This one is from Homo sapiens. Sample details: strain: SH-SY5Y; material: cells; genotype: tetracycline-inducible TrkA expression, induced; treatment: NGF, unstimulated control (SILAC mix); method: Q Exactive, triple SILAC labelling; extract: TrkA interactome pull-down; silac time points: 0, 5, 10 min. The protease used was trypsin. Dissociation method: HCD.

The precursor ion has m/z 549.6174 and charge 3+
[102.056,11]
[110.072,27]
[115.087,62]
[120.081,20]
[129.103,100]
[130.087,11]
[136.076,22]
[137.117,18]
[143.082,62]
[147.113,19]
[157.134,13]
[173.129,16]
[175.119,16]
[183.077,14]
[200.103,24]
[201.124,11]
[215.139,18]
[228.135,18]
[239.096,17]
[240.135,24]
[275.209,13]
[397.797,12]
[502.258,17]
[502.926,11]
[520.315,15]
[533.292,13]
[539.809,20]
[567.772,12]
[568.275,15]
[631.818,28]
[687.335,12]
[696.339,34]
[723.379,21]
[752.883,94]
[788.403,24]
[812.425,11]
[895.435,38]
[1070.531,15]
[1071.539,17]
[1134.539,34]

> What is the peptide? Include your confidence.
AALEKPM[Oxidation]DLEEEKK [99%]

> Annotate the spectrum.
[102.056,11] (imm E)
[110.072,27] (unassigned)
[115.087,62] (a2)
[120.081,20] (unassigned)
[129.103,100] (y1-H2O)
[130.087,11] (y1-NH3)
[136.076,22] (unassigned)
[137.117,18] (unassigned)
[143.082,62] (b2)
[147.113,19] (y1)
[157.134,13] (unassigned)
[173.129,16] (unassigned)
[175.119,16] (unassigned)
[183.077,14] (unassigned)
[200.103,24] (unassigned)
[201.124,11] (unassigned)
[215.139,18] (unassigned)
[228.135,18] (unassigned)
[239.096,17] (unassigned)
[240.135,24] (unassigned)
[275.209,13] (y2)
[397.797,12] (unassigned)
[502.258,17] (y12+++)
[502.926,11] (unassigned)
[520.315,15] (unassigned)
[533.292,13] (y4)
[539.809,20] (unassigned)
[567.772,12] (y9++)
[568.275,15] (y9++ isotope)
[631.818,28] (y10++)
[687.335,12] (y11-H2O++)
[696.339,34] (y11++)
[723.379,21] (unassigned)
[752.883,94] (y12++)
[788.403,24] (y13++)
[812.425,11] (unassigned)
[895.435,38] (unassigned)
[1070.531,15] (unassigned)
[1071.539,17] (unassigned)
[1134.539,34] (y9)